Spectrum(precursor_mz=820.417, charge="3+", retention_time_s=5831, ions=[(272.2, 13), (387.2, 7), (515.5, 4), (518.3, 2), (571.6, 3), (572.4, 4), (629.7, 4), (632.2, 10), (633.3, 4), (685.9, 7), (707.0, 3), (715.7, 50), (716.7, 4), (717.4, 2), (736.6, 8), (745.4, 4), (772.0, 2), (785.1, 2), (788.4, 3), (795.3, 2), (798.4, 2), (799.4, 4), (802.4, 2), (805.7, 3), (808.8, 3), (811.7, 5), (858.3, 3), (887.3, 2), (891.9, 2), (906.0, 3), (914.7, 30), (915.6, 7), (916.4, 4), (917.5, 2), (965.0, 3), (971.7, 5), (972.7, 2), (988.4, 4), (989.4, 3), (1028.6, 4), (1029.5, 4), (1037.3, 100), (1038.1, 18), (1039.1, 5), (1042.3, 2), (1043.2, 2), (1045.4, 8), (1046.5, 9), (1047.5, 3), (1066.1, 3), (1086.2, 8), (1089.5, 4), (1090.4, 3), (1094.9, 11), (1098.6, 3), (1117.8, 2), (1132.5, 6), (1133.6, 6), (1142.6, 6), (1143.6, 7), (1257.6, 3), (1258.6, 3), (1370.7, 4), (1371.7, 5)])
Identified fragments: y2 (272.2) | y3 (387.2) | y4 (518.3) | y5 (632.2) | y5+i (633.3) | b10²⁺ (685.9) | y12²⁺ (715.7) | b11²⁺ (736.6) | y6 (745.4) | b14²⁺ (914.7) | y8 (988.4) | y8+i (989.4) | b7 (1029.5) | b16²⁺ (1037.3) | y9 (1089.5) | y9+i (1090.4) | b17²⁺ (1094.9) | b8 (1142.6) | b9 (1257.6) | b10 (1370.7)
Call: (+229.16)-NVSQEELLDITDQLNMDPR - near certain
PTMs: a TMT 6/10/11-plex tag on the N-terminus
Monoisotopic mass: 2458.2213 Da
Backbone bonds with an ion: 10 of 18
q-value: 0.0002

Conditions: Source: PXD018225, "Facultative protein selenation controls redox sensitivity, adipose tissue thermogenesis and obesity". Sample from Mus musculus. Protease used: trypsin. The fragmentation method was CID, and the measurements were made on LTQ Orbitrap Velos. Fragment tolerance: 0.5 m/z.